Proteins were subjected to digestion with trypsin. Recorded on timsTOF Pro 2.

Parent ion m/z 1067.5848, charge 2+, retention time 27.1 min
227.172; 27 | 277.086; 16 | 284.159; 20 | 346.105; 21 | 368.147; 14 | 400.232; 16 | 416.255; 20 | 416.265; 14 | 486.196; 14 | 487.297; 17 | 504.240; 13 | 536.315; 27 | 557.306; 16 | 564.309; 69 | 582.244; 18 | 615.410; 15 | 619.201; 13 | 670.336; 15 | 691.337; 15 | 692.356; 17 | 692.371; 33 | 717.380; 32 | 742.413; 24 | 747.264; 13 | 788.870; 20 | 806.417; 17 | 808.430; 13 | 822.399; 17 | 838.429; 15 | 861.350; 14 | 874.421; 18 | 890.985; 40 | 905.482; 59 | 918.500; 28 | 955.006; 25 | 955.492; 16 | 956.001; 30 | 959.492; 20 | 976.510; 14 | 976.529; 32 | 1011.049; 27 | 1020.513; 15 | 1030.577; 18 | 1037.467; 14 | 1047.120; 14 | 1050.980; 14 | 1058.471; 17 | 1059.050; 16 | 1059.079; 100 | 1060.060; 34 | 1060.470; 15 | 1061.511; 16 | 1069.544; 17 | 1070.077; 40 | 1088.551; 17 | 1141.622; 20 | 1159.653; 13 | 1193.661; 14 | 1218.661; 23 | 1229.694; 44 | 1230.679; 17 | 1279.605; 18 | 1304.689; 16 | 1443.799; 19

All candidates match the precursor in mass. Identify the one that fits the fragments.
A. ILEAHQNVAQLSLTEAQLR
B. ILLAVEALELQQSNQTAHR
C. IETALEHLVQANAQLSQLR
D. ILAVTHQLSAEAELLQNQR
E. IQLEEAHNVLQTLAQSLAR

A
Tally of matched b and y ions: 13 for A, 2 for B, 2 for C, 2 for D and 1 for E.

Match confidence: 99%
Peak assignments: [(1059.079, "prec-NH3++"), (564.309, "b(5)"), (905.482, "b(8)"), (1229.694, "y(11)"), (692.371, "b(6)"), (976.529, "b(9)"), (717.380, "y(6)"), (536.315, "a(5)"), (1011.049, "y(18)++"), (227.172, "b(2)"), (959.492, "b(9)-NH3"), (1141.622, "y(10)-NH3"), (1030.577, "y(9)"), (806.417, "b(7)"), (487.297, "y(4)"), (1304.689, "b(12)"), (416.265, "y(3)")]